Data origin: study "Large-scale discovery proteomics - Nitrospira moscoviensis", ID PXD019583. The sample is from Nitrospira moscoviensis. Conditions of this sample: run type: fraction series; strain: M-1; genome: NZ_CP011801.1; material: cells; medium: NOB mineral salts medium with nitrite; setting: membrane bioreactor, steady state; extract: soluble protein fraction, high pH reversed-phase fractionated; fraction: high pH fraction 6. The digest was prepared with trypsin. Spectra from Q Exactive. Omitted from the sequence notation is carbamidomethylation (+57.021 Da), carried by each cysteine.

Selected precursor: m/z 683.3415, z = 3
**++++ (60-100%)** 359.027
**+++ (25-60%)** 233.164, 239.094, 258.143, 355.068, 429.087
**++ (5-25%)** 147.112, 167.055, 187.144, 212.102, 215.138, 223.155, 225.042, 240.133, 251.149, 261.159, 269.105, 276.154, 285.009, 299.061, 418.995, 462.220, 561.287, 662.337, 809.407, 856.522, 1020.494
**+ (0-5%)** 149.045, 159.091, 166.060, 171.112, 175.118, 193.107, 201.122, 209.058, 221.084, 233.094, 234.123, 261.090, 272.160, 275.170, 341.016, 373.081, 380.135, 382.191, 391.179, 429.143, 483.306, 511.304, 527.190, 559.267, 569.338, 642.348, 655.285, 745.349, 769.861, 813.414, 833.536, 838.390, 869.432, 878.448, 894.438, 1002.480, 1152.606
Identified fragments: 147.11 -> y1, 276.15 -> y2, 391.18 -> y3, 462.22 -> y4, 561.29 -> y5, 662.34 -> y6, 809.41 -> y7, 1020.49 -> y9, 894.44 -> y15++, 261.16 -> b2, 511.30 -> b4, 642.35 -> b5, 258.14 -> y2-H2O, 1002.48 -> y9-H2O, 233.16 -> a2, 483.31 -> a4, 272.16 -> internal-TVA, 382.19 -> internal-LHM, 527.19 -> internal-HMEE
Rank 1: FILHMEEKPNFTVADEK (0.99)
Matched intensity: 28%
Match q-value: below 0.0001
Protein match: LemA family protein (NITMOv2_4640, A0A0K2GJ93)
Residues: 173-189
Organism: Nitrospira moscoviensis
Measured neutral mass: 2047.003 Da